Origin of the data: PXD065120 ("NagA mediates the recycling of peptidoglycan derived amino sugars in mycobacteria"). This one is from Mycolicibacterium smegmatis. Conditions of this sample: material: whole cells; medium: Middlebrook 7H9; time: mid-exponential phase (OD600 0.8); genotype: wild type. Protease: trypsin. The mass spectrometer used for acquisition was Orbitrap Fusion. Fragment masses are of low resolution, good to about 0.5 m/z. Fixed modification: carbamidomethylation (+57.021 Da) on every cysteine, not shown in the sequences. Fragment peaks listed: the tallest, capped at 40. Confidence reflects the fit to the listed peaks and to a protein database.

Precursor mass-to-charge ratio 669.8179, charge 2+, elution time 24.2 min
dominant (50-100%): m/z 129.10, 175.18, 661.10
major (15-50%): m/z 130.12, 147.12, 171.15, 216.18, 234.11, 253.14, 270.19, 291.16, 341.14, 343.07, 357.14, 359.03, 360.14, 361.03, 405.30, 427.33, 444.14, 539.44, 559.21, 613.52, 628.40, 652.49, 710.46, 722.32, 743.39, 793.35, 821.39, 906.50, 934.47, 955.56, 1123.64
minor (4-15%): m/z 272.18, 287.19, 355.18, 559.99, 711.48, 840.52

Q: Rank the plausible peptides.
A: {"RDGDDYVINGSK": "firm, 99%"}

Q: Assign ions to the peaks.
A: 129.10 [a1], 147.12 [y1], 216.18 [y2-H2O], 234.11 [y2], 272.18 [b2], 291.16 [y3], 405.30 [y4], 427.33 [b4-NH3], 444.14 [b4], 559.21 [b5], 661.10 [p-H2O++], 722.32 [b6], 793.35 [a7], 821.39 [b7], 906.50 [a8], 934.47 [b8]

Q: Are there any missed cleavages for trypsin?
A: 1, located after R1.

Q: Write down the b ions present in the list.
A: b2, b4, b5, b6, b7 and b8.